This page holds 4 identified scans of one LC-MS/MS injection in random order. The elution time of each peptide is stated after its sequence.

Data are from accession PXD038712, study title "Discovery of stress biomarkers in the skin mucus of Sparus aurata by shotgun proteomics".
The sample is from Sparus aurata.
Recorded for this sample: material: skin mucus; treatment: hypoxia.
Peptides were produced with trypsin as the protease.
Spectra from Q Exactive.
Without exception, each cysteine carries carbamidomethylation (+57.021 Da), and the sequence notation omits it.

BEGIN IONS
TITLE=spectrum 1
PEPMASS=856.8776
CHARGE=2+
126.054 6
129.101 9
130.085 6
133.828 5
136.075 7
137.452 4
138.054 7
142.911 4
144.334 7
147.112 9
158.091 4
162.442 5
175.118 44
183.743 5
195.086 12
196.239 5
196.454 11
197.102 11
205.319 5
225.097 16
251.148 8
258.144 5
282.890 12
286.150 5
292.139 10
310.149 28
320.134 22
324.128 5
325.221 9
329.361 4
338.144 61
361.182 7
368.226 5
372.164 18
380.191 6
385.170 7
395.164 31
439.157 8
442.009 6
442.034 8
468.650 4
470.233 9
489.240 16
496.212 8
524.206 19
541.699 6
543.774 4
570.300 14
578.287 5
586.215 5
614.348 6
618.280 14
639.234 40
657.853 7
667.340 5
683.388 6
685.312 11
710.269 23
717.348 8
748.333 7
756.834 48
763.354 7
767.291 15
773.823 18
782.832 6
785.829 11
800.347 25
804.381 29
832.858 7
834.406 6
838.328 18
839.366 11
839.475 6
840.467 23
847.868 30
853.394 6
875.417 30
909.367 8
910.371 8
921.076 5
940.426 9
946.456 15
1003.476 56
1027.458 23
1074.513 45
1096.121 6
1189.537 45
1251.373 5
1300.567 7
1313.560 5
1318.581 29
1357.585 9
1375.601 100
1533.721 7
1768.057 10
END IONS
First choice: (ac)-ASHGEDAGAASVEQGER
Confidence: 0.99
Annotated peaks: 158.09 y1-NH3; 175.12 y1; 195.09 internal HG; 197.10 internal SH-CO; 225.10 internal SH; 258.14 internal ASV; 286.15 y2-H2O; 310.15 a3; 320.13 b3-H2O; 324.13 internal HGE; 338.14 b3; 361.18 y3; 395.16 b4; 439.16 internal HGED; 489.24 y4; 496.21 a5; 524.21 b5; 618.28 y5; 639.23 b6; 710.27 b7; 717.35 y6; 756.83 y15^2+; 767.29 b8; 800.35 y16^2+; 804.38 y7; 838.33 b9; 847.87 prec-H2O^2+; 875.42 y8; 909.37 b10; 910.37 b10 iso1; 946.46 y9; 1003.48 y10; 1074.51 y11; 1189.54 y12; 1300.57 y13-H2O; 1318.58 y13; 1357.59 y14-H2O; 1375.60 y14
Elution time: 27.2 minutes

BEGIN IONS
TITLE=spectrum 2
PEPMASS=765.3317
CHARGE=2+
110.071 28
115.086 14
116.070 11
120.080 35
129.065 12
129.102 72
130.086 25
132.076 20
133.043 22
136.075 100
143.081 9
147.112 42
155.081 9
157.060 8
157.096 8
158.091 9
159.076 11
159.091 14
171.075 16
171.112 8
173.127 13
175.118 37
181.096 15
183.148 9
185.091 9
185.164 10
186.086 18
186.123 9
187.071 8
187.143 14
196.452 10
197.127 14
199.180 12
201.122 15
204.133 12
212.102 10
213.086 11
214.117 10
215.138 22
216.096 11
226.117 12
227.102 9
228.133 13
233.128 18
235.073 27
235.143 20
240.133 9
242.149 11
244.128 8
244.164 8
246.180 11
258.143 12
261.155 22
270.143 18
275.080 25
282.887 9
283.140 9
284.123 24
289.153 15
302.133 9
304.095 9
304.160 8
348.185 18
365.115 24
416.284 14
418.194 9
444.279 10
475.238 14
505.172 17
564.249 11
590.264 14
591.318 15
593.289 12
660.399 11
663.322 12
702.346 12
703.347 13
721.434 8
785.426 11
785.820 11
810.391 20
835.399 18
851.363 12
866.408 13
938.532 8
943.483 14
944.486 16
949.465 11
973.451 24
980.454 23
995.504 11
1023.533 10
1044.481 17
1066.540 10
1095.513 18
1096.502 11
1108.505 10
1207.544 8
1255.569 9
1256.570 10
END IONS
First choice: NCFQNYLDYHR
Confidence: 0.99
Annotated peaks: 110.07 immonium H; 120.08 immonium F; 133.04 immonium C(cam); 136.08 immonium Y; 158.09 y1-NH3; 175.12 y1; 275.08 b2; 475.24 y3; 590.26 y4; 703.35 y5; 866.41 y6; 980.45 y7; 1108.51 y8; 1255.57 y9; 1256.57 y9 iso1
Elution time: 73.2 minutes

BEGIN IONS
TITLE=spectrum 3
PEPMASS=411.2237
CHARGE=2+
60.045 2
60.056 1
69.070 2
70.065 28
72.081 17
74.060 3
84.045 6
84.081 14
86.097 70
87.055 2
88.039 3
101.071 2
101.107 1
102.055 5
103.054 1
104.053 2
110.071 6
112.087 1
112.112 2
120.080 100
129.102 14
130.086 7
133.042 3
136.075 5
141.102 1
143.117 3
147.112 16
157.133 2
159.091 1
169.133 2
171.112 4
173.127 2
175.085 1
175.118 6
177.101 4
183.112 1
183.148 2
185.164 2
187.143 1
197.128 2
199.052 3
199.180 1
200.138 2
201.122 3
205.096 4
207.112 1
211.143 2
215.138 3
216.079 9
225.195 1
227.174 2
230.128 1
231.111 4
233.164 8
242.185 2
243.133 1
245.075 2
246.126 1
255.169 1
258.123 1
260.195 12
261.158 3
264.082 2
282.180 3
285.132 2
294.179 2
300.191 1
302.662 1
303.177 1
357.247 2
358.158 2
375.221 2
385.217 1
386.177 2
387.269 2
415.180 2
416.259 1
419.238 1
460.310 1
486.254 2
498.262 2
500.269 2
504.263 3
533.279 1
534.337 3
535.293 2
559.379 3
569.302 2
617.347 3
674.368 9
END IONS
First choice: FGIEDLK
Confidence: 0.99
Annotated peaks: 84.05 immonium E-H2O; 84.08 immonium K-NH3; 86.10 immonium L/I; 88.04 immonium D; 101.11 immonium K; 102.06 immonium E; 120.08 immonium F; 129.10 y1-H2O; 130.09 y1-NH3; 143.12 internal GI-CO; 147.11 y1; 171.11 internal GI; 177.10 a2; 205.10 b2; 215.14 internal IE-CO; 242.19 y2-H2O; 243.13 internal IE; 245.08 internal ED; 260.20 y2; 358.16 internal IED; 375.22 y3; 415.18 internal GIED; 486.25 y4-H2O; 504.26 y4; 617.35 y5; 674.37 y6
Elution time: 78.3 minutes

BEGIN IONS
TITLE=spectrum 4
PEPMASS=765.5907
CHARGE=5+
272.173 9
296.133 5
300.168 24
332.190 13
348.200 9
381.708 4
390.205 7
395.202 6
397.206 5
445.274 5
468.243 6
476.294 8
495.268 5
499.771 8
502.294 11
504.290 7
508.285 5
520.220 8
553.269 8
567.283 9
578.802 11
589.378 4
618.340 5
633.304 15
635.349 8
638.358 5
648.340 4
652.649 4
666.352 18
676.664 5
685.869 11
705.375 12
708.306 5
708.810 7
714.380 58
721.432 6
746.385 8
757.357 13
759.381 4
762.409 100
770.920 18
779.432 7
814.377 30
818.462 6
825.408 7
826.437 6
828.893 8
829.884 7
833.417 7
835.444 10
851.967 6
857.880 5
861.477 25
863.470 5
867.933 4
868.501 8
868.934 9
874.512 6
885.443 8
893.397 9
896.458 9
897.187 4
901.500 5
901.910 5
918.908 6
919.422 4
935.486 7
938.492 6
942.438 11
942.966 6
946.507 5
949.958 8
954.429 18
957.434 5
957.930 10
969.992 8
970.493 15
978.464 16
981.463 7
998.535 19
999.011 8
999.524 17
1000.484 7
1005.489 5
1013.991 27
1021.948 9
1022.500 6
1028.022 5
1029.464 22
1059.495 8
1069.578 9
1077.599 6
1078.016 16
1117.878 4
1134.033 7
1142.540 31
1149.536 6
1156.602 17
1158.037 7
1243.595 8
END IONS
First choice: IKPHIFFDDQMFHIEGAQELGTISAHVPYGIGQK
Confidence: 0.99
Annotated peaks: 296.13 internal SAH; 332.19 y3; 348.20 internal PHI; 381.71 y7^2+; 395.20 internal SAHV; 445.27 y4; 476.29 b4; 495.27 internal PHIF; 499.77 b8^2+; 502.29 y5; 578.80 y11^2+; 589.38 b5; 635.35 y12^2+; 652.65 b16^3+; 685.87 y13^2+; 705.38 y14-H2O^2+; 714.38 y14^2+; 757.36 internal PHIFFD; 762.41 y7; 770.92 y15^2+; 826.44 y16-H2O^2+; 828.89 b13^2+; 835.44 y16^2+; 861.48 y8; 885.44 b14^2+; 949.96 b15^2+; 978.46 b16^2+; 998.54 b8; 1013.99 b17^2+; 1028.02 y20^2+; 1069.58 y10; 1078.02 b18^2+; 1134.03 b19-NH3^2+; 1142.54 b19^2+; 1156.60 y11
Elution time: 148.5 minutes